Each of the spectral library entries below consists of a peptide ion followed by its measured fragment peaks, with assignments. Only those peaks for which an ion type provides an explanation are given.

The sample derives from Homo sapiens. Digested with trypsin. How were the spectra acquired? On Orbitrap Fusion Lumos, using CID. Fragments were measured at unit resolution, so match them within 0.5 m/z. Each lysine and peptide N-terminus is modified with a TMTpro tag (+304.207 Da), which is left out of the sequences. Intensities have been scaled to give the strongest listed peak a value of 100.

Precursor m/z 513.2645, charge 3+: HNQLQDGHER
287.12	18 <y_2-NH3>
304.13	13 <y_2>
307.14	6 <y_5 2+>
342.56	89 <b_3 2+>
399.08	43 <b_4 2+>
441.05	6 <y_3>
442.14	23 <b_1>
463.18	31 <b_5 2+>
480.14	19 <y_4-H2O>
481.17	37 <y_4-NH3>
482.06	10 <y_4-NH3 13C>
498.09	31 <y_4>
507.48	100 <parent-H2O 3+>
520.68	12 <b_6 2+>
548.66	24 <y_9 2+>
613.14	26 <y_5>
682.28	17 <b_9 2+>
741.22	46 <y_6>
742.39	7 <y_6 13C>
854.29	25 <y_7>
Confidence: 0.99